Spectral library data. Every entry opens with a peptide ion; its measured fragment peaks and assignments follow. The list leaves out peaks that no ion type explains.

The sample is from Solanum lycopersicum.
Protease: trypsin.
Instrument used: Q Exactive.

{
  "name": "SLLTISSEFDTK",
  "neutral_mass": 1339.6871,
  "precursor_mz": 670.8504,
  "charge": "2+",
  "peaks": {"120.08": [7, "imm(F)"], "129.10": [11, "y1-H2O"], "130.09": [4, "y1-NH3"], "147.11": [9, "y1"], "173.13": [100, "a2"], "187.14": [19, "LT-CO internal"], "197.13": [9, "LT-H2O internal"], "201.12": [96, "b2"], "215.14": [22, "LT internal"], "217.08": [6, "SE internal"], "230.15": [5, "y2-H2O"], "248.16": [28, "y2"], "284.16": [10, "TIS-H2O internal"], "286.10": [5, "SSE-H2O internal"], "296.20": [3, "b3-H2O"], "302.17": [4, "TIS internal"], "304.11": [6, "SSE internal"], "314.21": [16, "b3"], "363.19": [12, "y3"], "364.15": [4, "SEF internal"], "397.24": [30, "b4-H2O"], "415.25": [14, "b4"], "492.25": [3, "y4-H2O"], "510.26": [17, "y4"], "510.33": [4, "b5-H2O"], "561.79": [2, "y10-H2O++"], "639.30": [8, "y5"], "726.33": [24, "y6"], "795.35": [7, "y7-H2O"], "813.36": [77, "y7"], "908.44": [5, "y8-H2O"], "926.45": [45, "y8"], "1009.48": [6, "y9-H2O"], "1027.49": [58, "y9"], "1122.57": [5, "y10-H2O"], "1140.58": [25, "y10"]}
}
Chance of being right: 99%

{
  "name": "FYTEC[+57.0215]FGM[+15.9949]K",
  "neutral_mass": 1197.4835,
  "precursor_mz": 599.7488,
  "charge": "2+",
  "peaks": {"120.08": [100, "imm(F)"], "129.10": [13, "y1-H2O"], "130.09": [2, "y1-NH3"], "133.04": [3, "imm(C(cam))"], "136.08": [77, "imm(Y)"], "147.11": [4, "y1"], "283.14": [51, "a2"], "287.17": [8, "y3-CH4SO"], "294.15": [3, "y2"], "311.14": [8, "b2"], "351.17": [8, "y3"], "365.13": [3, "C[+57.0215]FG internal"], "391.13": [2, "TEC[+57.0215] internal"], "434.24": [12, "y4-CH4SO"], "498.24": [10, "y4"], "517.21": [3, "y8-H2O++"], "658.27": [3, "y5"], "723.32": [9, "y6-CH4SO"], "787.31": [5, "y6"], "888.36": [18, "y7"], "987.42": [8, "y8-CH4SO"], "1051.42": [3, "y8"]}
}
Chance of being right: 99%

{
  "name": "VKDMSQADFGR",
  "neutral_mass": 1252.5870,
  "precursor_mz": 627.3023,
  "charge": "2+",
  "peaks": {"120.08": [2, "imm(F)"], "158.09": [2, "y1-NH3"], "175.12": [23, "y1"], "211.14": [2, "b2-NH3"], "228.17": [10, "b2"], "244.13": [2, "KD internal"], "247.08": [1, "DM internal"], "287.14": [8, "SQA internal"], "343.20": [13, "b3"], "362.18": [2, "y3-NH3"], "375.17": [2, "KDM internal"], "379.21": [31, "y3"], "494.24": [8, "y4"], "565.27": [9, "y5"], "569.26": [2, "y10-NH3++"], "577.77": [25, "y10++"], "693.33": [9, "y6"], "762.35": [2, "y7-H2O"], "780.36": [34, "y7"], "911.40": [31, "y8"], "1008.43": [2, "y9-H2O"], "1009.41": [5, "y9-NH3"], "1026.43": [100, "y9"]}
}
Chance of being right: 99%